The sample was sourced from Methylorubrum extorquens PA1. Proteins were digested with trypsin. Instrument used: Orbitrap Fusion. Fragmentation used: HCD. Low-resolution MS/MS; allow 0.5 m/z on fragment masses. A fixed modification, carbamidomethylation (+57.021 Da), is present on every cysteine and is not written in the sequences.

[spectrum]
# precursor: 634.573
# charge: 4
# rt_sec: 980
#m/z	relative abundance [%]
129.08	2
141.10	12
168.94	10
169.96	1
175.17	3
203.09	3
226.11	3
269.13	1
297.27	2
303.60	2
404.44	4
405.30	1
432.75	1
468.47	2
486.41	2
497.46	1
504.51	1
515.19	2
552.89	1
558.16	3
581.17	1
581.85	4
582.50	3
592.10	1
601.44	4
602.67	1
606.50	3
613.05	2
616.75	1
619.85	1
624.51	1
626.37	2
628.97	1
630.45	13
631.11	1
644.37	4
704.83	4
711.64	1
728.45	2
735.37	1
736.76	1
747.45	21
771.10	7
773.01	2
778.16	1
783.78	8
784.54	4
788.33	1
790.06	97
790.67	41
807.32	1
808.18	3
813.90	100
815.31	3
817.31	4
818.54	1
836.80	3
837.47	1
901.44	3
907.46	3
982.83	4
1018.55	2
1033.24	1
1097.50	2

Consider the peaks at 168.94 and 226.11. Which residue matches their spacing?
gap=57.17; residue=glycine (G); residue mass=57.02

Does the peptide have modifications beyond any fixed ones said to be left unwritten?
Modifications to report: none.

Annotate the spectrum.
175.17: y1; 404.44: y3; 606.50: y5; 747.45: y23+++; 790.06: y25+++; 168.94: b2; 226.11: b3; 297.27: b4; 601.44: b14++; 836.80: b20++; 783.78: y25-H2O+++; 141.10: a2; 813.90: y26+++ or y16-H2O++; 405.30: y3 iso1

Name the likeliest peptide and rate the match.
{"PAGAGAAARPAGRPGAAAAEEESDTKR": 0.99}

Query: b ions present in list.
b2, b3, b4, b14 and b20.

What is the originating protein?
Translation initiation factor IF-2 (infB, A0A2N9AQR3), residues 307 to 333.

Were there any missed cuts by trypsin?
1; cleavage was missed after K26.